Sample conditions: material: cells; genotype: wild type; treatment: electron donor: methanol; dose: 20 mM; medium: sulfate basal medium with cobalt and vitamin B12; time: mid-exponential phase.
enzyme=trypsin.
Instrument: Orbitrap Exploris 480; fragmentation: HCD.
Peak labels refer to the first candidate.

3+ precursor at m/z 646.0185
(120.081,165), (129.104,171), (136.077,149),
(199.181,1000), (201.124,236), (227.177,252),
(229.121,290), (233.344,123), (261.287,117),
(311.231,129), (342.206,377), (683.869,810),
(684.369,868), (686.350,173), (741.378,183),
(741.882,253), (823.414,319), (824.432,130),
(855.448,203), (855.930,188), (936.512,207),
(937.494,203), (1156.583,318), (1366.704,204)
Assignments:
686.350 y6+
823.414 y7+
936.512 y8+
1156.583 y10+
1366.704 y12+
683.869 y12++
741.378 y13++
855.448 y15++
227.177 b2+
342.206 b3+
129.104 y1-H2O+
199.181 a2+
201.124 int. LD-CO
229.121 int. LD
120.081 Imm-F
136.077 Imm-Y
684.369 y12++ isotope
741.882 y13++ isotope
Possible identities:
1) LLDLDPLGYLHGSTFFK (99%)
PTMs: none
Chemical formula: C93H138N20O25
Error: +10.0 ppm
Share of listed intensity explained: 87%
Backbone bonds with an ion: 8 of 16
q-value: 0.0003
Protein: CobQ/CobB/MinD/ParA nucleotide binding domain-containing protein (C3Y92_20610, A0A4P6HQS3)
Protein positions: 46-62
Order not fixed by the main ion series: P6-L7, G8-Y9, G12-K17